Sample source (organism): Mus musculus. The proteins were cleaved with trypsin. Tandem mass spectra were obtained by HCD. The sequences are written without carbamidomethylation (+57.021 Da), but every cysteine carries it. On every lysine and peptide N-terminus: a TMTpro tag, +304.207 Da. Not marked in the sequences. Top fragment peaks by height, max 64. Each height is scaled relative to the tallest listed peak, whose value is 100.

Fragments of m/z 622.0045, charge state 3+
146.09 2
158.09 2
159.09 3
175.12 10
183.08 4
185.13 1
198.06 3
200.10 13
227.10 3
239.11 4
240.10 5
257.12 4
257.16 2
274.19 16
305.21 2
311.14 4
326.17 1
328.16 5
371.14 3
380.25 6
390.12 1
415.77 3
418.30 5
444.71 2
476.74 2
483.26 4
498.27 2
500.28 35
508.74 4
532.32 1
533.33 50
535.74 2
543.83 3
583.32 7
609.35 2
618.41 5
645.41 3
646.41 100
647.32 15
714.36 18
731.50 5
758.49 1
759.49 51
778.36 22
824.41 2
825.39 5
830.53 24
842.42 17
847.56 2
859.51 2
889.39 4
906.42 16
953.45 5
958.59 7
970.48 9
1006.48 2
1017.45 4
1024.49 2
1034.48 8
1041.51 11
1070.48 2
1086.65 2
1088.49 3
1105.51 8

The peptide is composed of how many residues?
13 residues.

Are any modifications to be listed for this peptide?
Yes. Reportable: oxidation on M9.

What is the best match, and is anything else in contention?
1) LDLIAQQMM[+15.9949]PEVR (prob. 99%)

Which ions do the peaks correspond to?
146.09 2 ?
158.09 2 y1-NH3+
159.09 3 ?
175.12 10 y1+
183.08 4 ?
185.13 1 internal IA
198.06 3 ?
200.10 13 internal AQ
227.10 3 internal PE
239.11 4 ?
240.10 5 ?
257.12 4 internal QQ
257.16 2 y2-NH3+
274.19 16 y2+
305.21 2 intact tag
311.14 4 ?
326.17 1 internal PEV
328.16 5 internal AQQ
371.14 3 ?
380.25 6 ?
390.12 1 ?
415.77 3 ?
418.30 5 b1+
444.71 2 y7-H2O++
476.74 2 ?
483.26 4 y4-NH3+
498.27 2 ?
500.28 35 y4+
508.74 4 y8-H2O++
532.32 1 ?
533.33 50 b2+
535.74 2 ?
543.83 3 ?
583.32 7 y5-CH4SO+
609.35 2 ?
618.41 5 a3+
645.41 3 ?
646.41 100 b3+
647.32 15 y5+
714.36 18 y6-CH4SO+
731.50 5 a4+
758.49 1 ?
759.49 51 b4+
778.36 22 y6+
824.41 2 ?
825.39 5 ?
830.53 24 b5+
842.42 17 y7-CH4SO+
847.56 2 ?
859.51 2 ?
889.39 4 y7-NH3+
906.42 16 y7+
953.45 5 ?
958.59 7 b6+
970.48 9 y8-CH4SO+
1006.48 2 ?
1017.45 4 y8-NH3+
1024.49 2 ?
1034.48 8 y8+
1041.51 11 y9-CH4SO+
1070.48 2 ?
1086.65 2 b7+
1088.49 3 y9-NH3+
1105.51 8 y9+

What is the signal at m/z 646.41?
m/z 646.41 is labelled b3+, which refers to the first 3 residues (LDL), charge 1+.

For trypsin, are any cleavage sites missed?
No.